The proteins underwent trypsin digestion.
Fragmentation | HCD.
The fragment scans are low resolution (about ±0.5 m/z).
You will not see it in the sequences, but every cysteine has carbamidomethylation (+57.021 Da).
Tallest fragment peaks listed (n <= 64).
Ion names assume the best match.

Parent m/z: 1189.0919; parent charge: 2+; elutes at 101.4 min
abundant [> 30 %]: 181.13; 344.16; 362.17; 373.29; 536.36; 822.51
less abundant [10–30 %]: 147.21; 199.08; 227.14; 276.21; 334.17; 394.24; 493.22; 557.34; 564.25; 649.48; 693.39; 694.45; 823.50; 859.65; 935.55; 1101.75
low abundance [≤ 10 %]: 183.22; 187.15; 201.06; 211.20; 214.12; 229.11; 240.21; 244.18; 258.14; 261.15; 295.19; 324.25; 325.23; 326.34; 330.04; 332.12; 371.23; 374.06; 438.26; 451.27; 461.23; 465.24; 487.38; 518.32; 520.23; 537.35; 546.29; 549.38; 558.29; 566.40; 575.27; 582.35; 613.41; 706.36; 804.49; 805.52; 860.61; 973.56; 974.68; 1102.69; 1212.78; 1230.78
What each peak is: 147.21 is y1; 214.12 is b2; 258.14 is y2-H2O; 276.21 is y2; 373.29 is y3; 394.24 is b4-H2O; 518.32 is y4-H2O; 536.36 is y4; 537.35 is y4 M+1; 557.34 is b5-H2O; 558.29 is b5-H2O M+1; 575.27 is b5; 649.48 is y5; 706.36 is b6; 859.65 is y7; 860.61 is y7 M+1; 973.56 is y8; 1101.75 is y10; 1102.69 is y10 M+1; 1212.78 is y11-NH3
Best candidate: (carb)-GIPTYMAEEIQGANPILYPEK, 0.85
PTMs: carbamylation on the N-terminus
Chemical formula: C107H165N25O34S
Cleavages seen: 11 of 20
Measured neutral mass: 2376.169 Da